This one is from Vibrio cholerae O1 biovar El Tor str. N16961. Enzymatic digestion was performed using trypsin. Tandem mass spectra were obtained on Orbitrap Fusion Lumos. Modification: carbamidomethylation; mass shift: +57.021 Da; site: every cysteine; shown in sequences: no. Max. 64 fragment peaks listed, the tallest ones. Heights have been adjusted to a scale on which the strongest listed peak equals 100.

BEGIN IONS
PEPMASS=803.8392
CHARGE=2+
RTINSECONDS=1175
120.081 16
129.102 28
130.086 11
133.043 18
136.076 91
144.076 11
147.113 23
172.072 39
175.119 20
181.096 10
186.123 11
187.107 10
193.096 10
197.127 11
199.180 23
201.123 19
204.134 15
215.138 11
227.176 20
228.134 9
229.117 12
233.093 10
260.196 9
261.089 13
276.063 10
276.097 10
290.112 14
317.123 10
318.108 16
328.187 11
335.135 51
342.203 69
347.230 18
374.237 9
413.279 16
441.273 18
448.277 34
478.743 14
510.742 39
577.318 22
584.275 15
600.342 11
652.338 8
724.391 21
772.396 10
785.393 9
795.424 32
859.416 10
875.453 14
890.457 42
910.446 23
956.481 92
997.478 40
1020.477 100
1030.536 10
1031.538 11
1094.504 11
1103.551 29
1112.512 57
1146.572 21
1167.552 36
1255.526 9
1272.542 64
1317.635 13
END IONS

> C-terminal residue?
The residue is lysine (K).

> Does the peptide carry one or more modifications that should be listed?
No, there is none to report.

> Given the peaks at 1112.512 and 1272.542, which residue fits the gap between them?
The residue mass of cysteine (C) with carbamidomethylation is 160.031, which matches the gap of 160.030.

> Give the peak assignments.
147.113  y1
260.196  y2
347.230  y3
448.277  y4
577.318  y5
724.391  y6
795.424  y7
910.446  y8
997.478  y9
1112.512  y10
1272.542  y11
172.072  b2
335.135  b3
129.102  y1-18
130.086  y1-17
1094.504  y10-18
1255.526  y11-17
317.123  b3-18
318.108  b3-17
144.076  a2
201.123  int. SL
276.063  int. CD
120.081  imm F
133.043  imm C(cam)
136.076  imm Y

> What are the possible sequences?
NGYCDSDAFETSLK
Conf.: 99%
Likely also present: IIDVFPGSDKDM[Oxidation]VR, 2+, precursor 804.41. Ions: y1 175.119, b2 227.176, b3 342.203, b4 441.273, y9 1020.477, y10 1167.552